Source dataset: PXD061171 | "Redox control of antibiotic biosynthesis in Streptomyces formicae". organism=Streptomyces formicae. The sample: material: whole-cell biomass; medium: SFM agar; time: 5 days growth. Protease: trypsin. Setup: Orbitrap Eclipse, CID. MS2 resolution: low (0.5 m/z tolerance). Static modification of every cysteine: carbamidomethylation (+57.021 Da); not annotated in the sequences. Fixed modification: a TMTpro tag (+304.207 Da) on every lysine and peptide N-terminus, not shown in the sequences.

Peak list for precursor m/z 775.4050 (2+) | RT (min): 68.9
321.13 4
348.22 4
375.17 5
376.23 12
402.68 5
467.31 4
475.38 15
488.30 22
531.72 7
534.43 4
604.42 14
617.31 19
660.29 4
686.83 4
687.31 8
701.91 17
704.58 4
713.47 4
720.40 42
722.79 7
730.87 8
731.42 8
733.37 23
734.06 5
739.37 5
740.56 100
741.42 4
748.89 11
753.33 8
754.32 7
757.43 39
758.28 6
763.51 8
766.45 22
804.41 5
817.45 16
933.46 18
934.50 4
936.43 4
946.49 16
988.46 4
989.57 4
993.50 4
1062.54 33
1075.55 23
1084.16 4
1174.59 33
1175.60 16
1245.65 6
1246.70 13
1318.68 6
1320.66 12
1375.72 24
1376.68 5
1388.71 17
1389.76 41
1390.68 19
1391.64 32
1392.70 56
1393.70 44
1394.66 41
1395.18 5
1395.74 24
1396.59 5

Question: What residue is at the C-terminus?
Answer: Arginine (R).

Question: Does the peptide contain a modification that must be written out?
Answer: No, none to report.

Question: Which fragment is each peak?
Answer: b7+ 1062.54; y10+ 1174.59; b10+ 1375.72; b4+ 733.37; y9+ 1075.55; p-H2O++ 766.45; y4+ 488.30; y5+ 617.31; b6+ 933.46; y8+ 946.49; y7+ 817.45; b2+ 475.38; b3+ 604.42; b9+ 1246.70; b1+ 376.23; b5+ 804.41; b10+ M+1 1376.68; y3+ 375.17; b6+ M+1 934.50; a1+ 348.22

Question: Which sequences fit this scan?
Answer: AVEEAEELAER
Match probability: 99%
Other possibilities: none found